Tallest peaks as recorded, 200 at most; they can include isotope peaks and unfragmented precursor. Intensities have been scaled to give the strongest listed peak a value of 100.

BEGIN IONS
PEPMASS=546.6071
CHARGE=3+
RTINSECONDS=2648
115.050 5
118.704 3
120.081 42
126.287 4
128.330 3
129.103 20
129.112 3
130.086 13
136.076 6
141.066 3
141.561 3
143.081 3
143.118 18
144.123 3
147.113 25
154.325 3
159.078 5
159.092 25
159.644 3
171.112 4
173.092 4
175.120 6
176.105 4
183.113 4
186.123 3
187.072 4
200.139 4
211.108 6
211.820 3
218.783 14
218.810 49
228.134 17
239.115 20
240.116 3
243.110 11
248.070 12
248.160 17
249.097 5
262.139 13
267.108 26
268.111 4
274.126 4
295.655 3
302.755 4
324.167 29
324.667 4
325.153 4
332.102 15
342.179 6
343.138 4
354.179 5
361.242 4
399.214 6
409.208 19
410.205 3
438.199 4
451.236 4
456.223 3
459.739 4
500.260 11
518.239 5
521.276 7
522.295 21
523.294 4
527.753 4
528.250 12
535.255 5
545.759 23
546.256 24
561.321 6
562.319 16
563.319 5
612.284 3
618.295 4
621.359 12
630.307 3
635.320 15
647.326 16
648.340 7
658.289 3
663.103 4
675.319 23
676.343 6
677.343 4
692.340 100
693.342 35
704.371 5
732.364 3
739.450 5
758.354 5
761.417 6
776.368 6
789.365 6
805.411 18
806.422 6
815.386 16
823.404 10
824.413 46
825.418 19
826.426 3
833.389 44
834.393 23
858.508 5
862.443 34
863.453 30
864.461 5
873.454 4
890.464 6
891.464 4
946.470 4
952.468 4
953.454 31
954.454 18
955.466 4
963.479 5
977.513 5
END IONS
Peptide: GGQREFTGLGNC[Carbamidomethyl]LTK
Confidence: 0.99
Chemical formula: C68H112N22O23S
Calculated monoisotopic mass: 1636.7991 Da
Precursor mass error: +0.2 ppm
Matched intensity: 45%
Bonds covered: 13 of 14
From protein: ADP,ATP carrier protein (sesB, Q26365)
Precursor neutral mass: 1636.799 Da
Assigned peaks: 692.340 = y6 | 833.389 = b8 | 120.081 = imm F | 693.342 = y6 M+1 | 862.443 = y8 | 863.453 = y8 M+1 | 147.113 = y1 | 675.319 = b6 | 834.393 = b8 M+1 | 129.103 = y1-H2O | 805.411 = y7 | 248.160 = y2 | 647.326 = a6 | 815.386 = b8-H2O | 635.320 = y5 | 332.102 = int(GNC[Carbamidomethyl]) | 130.086 = y1-NH3 | 528.250 = b5 | 500.260 = a5 | 243.110 = b3 | 521.276 = y4 | 806.422 = y7 M+1 | 776.368 = b7 | 399.214 = b4 | 864.461 = y8 M+2 | 115.050 = b2 | 758.354 = b7-H2O | 963.479 = y9 | 361.242 = y3 | 946.470 = b9 | 618.295 = y5-NH3 | 658.289 = b6-NH3 | 129.112 = imm R
Probable second peptide in the scan: LNNQVLFDK (2+, m/z 545.80): 228.134 = b2 | 262.139 = y2 | 342.179 = b3 | 409.208 = y3 | 522.295 = y4 | 621.359 = y5

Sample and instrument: Sample source (organism): Drosophila melanogaster. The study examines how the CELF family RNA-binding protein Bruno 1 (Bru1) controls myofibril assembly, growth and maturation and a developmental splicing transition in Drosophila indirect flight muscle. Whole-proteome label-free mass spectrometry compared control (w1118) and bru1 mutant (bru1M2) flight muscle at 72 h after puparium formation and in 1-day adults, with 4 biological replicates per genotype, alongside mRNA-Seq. Sample details: material: flight muscle. For digestion, trypsin was used. The instrument was Q Exactive HF, and the fragmentation method was HCD.